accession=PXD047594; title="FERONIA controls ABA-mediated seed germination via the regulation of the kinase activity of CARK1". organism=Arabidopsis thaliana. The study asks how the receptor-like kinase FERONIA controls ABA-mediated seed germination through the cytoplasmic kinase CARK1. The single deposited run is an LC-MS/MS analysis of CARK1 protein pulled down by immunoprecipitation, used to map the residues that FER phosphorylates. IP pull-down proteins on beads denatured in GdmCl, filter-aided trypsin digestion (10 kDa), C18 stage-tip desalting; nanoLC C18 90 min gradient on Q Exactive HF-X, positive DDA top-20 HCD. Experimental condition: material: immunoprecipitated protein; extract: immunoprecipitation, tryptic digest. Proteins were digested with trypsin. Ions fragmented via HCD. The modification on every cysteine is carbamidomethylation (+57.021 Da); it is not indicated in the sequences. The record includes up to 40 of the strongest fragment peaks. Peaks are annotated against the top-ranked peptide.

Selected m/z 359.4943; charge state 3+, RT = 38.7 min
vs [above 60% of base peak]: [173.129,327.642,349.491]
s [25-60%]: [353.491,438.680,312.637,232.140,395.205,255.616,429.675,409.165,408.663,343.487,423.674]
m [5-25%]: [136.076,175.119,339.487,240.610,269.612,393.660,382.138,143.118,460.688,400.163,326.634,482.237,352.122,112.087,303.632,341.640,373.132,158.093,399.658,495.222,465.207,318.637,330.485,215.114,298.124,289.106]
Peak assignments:
* 175.119 = y1
* 232.140 = y2
* 395.205 = y3
* 482.237 = y4
* 382.138 = y7²⁺
* 438.680 = y8²⁺
* 495.222 = y9²⁺
* 330.485 = y9³⁺
* 158.093 = y1-NH3
* 215.114 = y2-NH3
* 465.207 = y4-NH3
* 373.132 = y7-H2O²⁺
* 429.675 = y8-H2O²⁺
* 173.129 = a2
* 353.491 = precursor-H2O³⁺
* 112.087 = immonium R-NH3
* 136.076 = immonium Y
Proposed sequence: SLIGEGSYGR + a calcium ion in place of two protons (+37.947 Da) (site open) [probable]
Observed mass: 1075.461 Da